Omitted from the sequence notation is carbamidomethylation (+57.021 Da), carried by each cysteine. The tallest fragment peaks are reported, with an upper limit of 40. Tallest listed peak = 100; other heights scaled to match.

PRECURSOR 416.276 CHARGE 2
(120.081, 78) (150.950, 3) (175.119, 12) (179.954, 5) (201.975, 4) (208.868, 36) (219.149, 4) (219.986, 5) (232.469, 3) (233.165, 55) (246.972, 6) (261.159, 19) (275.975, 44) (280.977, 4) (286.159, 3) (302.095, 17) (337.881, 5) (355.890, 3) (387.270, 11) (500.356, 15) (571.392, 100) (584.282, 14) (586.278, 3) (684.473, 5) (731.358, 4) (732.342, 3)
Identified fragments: 175.119 y1 +R; 387.270 y3 +VL; 500.356 y4 +L; 571.392 y5 +A; 684.473 y6 +L; 261.159 b2 +FL; 233.165 a2; 120.081 immonium F
Interpretation: FLALVLR (almost certain, 99%)
Elemental formula: C41H70N10O8; Calculated mass: 830.5378 Da; Bonds covered: 5 of 6; Order taken from the database: V5-L6

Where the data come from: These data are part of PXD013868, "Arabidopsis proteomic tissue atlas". The biological material was derived from Arabidopsis thaliana. Recorded for this sample: strain: Columbia-0; genotype: wild type. The peptides result from digestion with trypsin. How were the spectra acquired? On Q Exactive HF, using HCD.